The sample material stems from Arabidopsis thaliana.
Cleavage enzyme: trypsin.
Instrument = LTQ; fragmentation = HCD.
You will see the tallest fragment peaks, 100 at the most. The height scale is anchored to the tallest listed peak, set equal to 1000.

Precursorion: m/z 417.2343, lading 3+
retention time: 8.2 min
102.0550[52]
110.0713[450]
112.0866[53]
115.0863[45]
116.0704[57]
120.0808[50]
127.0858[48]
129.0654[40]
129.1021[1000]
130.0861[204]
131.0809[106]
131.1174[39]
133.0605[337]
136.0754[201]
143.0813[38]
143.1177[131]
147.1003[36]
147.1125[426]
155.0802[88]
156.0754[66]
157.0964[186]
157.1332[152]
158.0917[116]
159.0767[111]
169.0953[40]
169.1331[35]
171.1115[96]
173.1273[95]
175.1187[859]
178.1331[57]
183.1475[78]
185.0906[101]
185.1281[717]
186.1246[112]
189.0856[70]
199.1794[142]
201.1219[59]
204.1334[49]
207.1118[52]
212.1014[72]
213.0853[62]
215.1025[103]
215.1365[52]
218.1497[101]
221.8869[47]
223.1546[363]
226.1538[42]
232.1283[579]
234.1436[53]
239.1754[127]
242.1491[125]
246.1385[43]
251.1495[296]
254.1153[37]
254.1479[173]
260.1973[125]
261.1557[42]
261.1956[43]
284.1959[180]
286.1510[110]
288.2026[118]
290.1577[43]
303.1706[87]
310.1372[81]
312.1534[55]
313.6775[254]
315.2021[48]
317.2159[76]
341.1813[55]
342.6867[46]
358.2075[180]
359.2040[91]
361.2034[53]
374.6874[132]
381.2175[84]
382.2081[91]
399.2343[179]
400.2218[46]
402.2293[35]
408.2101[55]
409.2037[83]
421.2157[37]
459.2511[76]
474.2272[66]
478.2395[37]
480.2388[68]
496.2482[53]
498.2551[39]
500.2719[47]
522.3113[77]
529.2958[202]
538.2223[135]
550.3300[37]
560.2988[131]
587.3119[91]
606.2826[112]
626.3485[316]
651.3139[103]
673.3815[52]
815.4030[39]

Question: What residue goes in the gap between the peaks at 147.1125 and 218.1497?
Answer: The distance between the peaks is 71.0372, which fits the residue mass of alanine (A), 71.0371.

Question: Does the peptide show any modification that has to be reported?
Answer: None.

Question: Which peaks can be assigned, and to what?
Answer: 147.1125 -> y1+; 218.1497 -> y2+; 317.2159 -> y3+; 529.2958 -> y5+; 626.3485 -> y6+; 313.6775 -> y6++; 500.2719 -> y10++; 251.1495 -> b2+; 496.2482 -> b5+; 361.2034 -> b7++; 129.1021 -> y1-H2O+; 130.0861 -> y1-NH3+; 201.1219 -> y2-NH3+; 421.2157 -> b4-H2O+; 478.2395 -> b5-H2O+; 223.1546 -> a2+; 310.1372 -> int PPD; 312.1534 -> int PDV; 409.2037 -> int PPDV; 110.0713 -> imm H

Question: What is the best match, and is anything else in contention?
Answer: HISTGKPPDVAK
Estimated confidence: 0.99